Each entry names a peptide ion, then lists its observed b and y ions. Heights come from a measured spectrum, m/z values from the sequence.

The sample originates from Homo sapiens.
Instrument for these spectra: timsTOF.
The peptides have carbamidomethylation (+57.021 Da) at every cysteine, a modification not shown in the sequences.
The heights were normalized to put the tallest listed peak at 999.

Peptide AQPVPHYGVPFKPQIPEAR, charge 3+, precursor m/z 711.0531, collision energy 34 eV
200.103|500 <b2>
246.156|476 <y2>
297.156|90 <b3>
396.224|162 <b4>
405.727|599 <y7++>
469.775|328 <y8++>
472.251|257 <y4>
543.309|314 <y9++>
585.336|661 <y5>
669.880|457 <y12++>
713.394|228 <y6>
751.412|385 <y13++>
810.447|790 <y7>
819.941|609 <y14++>
830.454|133 <b15++>
868.468|790 <y15++>
938.542|105 <y8>
949.489|185 <b9>
966.528|999 <y17++>
1085.610|171 <y9>
1182.663|376 <y10>
1281.731|247 <y11>
1321.705|323 <b12>

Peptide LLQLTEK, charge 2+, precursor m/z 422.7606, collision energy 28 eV
276.155|358 <y2>
355.234|358 <b3>
377.203|879 <y3>
490.287|496 <y4>
618.346|999 <y5>
731.430|239 <y6>

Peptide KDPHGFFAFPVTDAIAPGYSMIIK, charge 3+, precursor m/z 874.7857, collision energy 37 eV
260.197|502 <y2>
450.722|336 <b8++>
524.256|704 <b9++>
672.840|513 <b12++>
730.354|999 <b13++>
765.872|450 <b14++>
811.438|316 <y7>
822.414|233 <b15++>
857.933|285 <b16++>
908.491|202 <y8>
979.528|326 <y9>
1047.505|316 <b9>
1141.588|373 <y21++>
1243.626|362 <b11>

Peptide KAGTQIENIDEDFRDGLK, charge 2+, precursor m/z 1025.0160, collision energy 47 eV
317.218|999 <y3>
599.351|716 <b6>
728.394|999 <b7>
735.415|744 <y6>
842.437|189 <b8>
1070.548|867 <b10>
1094.511|481 <y9>
1314.617|405 <b12>
1321.638|349 <y11>
1450.681|415 <y12>